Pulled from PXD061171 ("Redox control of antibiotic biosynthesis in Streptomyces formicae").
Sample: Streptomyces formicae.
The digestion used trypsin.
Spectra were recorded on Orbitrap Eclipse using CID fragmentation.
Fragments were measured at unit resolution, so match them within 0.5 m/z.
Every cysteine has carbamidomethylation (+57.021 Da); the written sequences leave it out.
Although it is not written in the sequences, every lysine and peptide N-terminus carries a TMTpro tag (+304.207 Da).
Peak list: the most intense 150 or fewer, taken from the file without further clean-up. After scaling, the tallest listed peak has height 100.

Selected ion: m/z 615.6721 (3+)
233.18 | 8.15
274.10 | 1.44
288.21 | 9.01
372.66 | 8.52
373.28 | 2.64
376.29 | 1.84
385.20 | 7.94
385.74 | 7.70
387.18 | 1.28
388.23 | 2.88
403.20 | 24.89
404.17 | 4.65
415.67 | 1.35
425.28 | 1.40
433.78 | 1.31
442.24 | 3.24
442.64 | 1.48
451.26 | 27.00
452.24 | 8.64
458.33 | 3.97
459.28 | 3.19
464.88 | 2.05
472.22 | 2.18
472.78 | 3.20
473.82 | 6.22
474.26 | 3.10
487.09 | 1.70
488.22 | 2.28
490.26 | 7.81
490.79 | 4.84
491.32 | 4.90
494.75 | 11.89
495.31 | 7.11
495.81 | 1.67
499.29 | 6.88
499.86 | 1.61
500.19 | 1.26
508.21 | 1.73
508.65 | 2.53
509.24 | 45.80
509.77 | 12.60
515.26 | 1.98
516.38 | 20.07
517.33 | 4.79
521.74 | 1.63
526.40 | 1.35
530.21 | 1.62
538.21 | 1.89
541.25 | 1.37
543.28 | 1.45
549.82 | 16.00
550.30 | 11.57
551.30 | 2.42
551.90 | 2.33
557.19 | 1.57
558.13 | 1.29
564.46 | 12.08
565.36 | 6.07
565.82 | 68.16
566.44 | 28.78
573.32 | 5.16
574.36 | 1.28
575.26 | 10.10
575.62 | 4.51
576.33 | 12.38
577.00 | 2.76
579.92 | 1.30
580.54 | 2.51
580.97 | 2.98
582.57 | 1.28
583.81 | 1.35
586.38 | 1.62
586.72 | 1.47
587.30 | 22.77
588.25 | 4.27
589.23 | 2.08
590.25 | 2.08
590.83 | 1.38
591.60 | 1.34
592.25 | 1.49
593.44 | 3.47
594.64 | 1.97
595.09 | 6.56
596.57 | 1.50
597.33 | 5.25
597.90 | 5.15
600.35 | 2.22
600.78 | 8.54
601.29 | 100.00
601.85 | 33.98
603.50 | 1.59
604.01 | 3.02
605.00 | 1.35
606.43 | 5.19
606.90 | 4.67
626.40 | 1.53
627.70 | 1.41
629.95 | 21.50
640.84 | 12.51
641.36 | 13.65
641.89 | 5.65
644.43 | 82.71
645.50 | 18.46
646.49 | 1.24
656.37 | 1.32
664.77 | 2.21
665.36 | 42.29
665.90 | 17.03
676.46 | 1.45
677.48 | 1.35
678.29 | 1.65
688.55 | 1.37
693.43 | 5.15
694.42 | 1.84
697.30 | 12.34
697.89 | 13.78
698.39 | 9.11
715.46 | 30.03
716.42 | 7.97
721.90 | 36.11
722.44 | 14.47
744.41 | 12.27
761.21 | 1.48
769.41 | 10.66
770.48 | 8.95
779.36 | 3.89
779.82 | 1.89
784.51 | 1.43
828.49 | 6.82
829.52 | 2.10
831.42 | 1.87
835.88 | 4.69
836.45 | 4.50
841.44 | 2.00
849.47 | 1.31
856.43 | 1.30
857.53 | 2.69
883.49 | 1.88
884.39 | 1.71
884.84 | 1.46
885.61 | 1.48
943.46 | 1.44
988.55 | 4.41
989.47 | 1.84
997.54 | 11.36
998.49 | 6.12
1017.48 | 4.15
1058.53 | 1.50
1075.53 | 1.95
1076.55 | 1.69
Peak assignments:
288.21	y2 +LR
403.20	y3 +D
516.38	y4 +L
587.30	y5 +A
644.43	y6 +G
715.46	y7 +A
828.49	y8 +L
600.78	y12++
744.41	b5
1017.48	b8 +SDA
509.24	b8++
565.82	b9++ +L
665.36	b12++ +AGA
721.90	b13++ +L
997.54	y10-NH3
404.17	y3 iso1
517.33	y4 iso1
716.42	y7 iso1
829.52	y8 iso1
998.49	y10-NH3 iso1
Shortlist:
1) ADPGVSDALAGALDLR: 99%
Modified residues: only the fixed ones
Monoisotopic mass: 1843.9964 Da
Explained intensity: 38%
Bond coverage: 9 of 15
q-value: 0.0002
From protein: GTP cyclohydrolase 1 type 2 homolog (KY5_2360c, A0A291Q753)
Residues: 106-121
Residues the ladder does not order: A1-G4, S6-A8, L15-R16